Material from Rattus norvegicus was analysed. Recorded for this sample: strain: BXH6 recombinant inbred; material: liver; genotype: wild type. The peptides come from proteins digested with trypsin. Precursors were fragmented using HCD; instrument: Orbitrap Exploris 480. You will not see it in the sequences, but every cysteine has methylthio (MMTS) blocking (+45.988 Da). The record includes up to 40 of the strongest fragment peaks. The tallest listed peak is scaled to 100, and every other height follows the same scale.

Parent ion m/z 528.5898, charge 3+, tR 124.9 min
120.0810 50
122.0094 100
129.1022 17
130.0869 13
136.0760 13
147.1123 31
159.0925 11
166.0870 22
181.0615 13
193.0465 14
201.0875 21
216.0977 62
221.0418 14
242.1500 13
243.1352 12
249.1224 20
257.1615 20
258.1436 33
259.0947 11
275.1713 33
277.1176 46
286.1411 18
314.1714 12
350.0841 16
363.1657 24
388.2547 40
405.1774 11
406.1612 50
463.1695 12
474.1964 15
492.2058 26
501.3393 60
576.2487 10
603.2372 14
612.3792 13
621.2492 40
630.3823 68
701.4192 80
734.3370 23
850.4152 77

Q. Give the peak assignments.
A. 147.1123 = y1 +K, 275.1713 = y2 +Q, 388.2547 = y3 +L, 501.3393 = y4 +L, 630.3823 = y5 +E, 701.4192 = y6 +A, 850.4152 = y7 +C, 216.0977 = b2 +SQ, 363.1657 = b3 +F, 492.2058 = b4 +E, 621.2492 = b5 +E, 734.3370 = b6 +L, 129.1022 = y1-H2O, 130.0869 = y1-NH3, 257.1615 = y2-H2O, 258.1436 = y2-NH3, 474.1964 = b4-H2O, 603.2372 = b5-H2O, 193.0465 = int CA-CO, 201.0875 = int AE, 221.0418 = int CA, 242.1500 = int LQ, 243.1352 = int EL, 249.1224 = int FE-CO, 259.0947 = int EE, 277.1176 = int FE, 314.1714 = int AEL, 350.0841 = int CAE, 405.1774 = int QFE, 406.1612 = int FEE, 463.1695 = int ELCA, 120.0810 = Imm-F

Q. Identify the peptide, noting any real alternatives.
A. SQFEELCAELLQK
Confidence: 0.99

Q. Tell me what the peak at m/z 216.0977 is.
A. For m/z 216.0977, the assignment is b2: the first 2 residues (SQ), charge 1+.

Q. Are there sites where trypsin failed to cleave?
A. It has none.

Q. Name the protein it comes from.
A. Heat shock protein 105 kDa (Hsph1, Q66HA8), residues 304 to 316.

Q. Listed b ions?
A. b2, b3, b4, b5 and b6.